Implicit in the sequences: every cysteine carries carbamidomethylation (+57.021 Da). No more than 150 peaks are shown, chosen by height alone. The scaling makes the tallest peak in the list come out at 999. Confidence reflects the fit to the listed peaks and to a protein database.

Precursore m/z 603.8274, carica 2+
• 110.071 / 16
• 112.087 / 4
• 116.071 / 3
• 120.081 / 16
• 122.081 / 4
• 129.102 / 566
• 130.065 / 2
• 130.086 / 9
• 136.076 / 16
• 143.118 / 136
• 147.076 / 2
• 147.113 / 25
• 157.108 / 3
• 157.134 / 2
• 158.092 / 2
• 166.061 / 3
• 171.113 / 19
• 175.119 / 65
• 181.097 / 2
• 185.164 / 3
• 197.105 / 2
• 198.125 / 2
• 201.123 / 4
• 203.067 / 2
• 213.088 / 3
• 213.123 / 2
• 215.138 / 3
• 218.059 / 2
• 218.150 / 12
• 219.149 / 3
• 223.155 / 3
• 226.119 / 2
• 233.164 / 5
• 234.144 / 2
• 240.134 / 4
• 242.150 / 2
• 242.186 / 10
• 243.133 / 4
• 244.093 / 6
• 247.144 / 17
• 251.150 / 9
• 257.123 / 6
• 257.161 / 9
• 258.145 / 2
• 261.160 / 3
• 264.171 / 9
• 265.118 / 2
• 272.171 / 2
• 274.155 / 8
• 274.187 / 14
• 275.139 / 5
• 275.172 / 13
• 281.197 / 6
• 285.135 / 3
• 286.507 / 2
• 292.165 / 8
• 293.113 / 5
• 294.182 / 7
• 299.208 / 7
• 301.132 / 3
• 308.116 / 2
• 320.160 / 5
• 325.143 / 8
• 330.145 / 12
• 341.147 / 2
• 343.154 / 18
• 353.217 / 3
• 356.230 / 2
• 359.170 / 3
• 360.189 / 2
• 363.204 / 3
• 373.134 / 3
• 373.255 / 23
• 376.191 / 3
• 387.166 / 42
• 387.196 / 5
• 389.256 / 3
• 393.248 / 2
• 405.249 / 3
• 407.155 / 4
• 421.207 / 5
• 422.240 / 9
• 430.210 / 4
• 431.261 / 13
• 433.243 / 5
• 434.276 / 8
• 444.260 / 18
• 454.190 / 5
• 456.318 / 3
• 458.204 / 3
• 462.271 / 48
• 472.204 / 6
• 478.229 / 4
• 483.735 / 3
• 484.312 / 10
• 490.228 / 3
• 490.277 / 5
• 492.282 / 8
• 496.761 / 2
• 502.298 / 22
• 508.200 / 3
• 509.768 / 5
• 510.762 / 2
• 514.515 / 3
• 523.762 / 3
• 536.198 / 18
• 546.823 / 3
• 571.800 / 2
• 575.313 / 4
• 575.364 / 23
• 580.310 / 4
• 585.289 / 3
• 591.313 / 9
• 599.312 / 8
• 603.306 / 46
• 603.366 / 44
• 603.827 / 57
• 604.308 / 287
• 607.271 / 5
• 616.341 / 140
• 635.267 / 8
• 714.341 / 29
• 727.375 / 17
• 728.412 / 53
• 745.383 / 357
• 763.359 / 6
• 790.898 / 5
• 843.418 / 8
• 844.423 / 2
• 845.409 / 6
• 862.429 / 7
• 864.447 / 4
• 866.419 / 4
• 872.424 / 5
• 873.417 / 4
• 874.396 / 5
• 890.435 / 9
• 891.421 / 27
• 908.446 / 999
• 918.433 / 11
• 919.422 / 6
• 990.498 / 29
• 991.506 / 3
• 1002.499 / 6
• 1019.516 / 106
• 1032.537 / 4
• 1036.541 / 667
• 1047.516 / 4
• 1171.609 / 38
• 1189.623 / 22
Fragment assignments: y1 +R 175.119; y2 +V 274.187; y3 +V 373.255; y4 +E 502.298; y5 +N 616.341; y6 +E 745.383; y7 +Y 908.446; y8 +K 1036.541; y9(2+) +I 575.313; b2 +GI 171.113; b3 +K 299.208; b4 +Y 462.271; b5 +E 591.313; b9 1032.537; y1-18 157.108; y1-17 158.092; y2-17 257.161; y3-17 356.230; y5-17 599.312; y6-18 727.375; y7-18 890.435; y7-17 891.421; y8-17 1019.516; y8-18(2+) 509.768; b3-18 281.197; b4-18 444.260; a2 143.118; a4 434.276; p(2+) 603.827; internal-IK 242.186; internal-EN 244.093; internal-KY-28 264.171; internal-YE-28 265.118; internal-KY 292.165; internal-YE 293.113; internal-ENE 373.134; internal-IKY 405.249; internal-YEN 407.155; internal-KYE 421.207; internal-ENEV 472.204; internal-YENE 536.198; Imm-R-17 112.087; Imm-Y 136.076
Call: GIKYENEVVR, 99%
Mods: none
Monoisotopic mass: 1205.6404 Da
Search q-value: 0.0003
Neutral mass: 1205.640 Da
Residues whose order the peaks leave open: none

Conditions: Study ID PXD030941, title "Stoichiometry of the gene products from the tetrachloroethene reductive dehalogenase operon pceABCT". The protease used was trypsin. MS instrument: Orbitrap Exploris 480.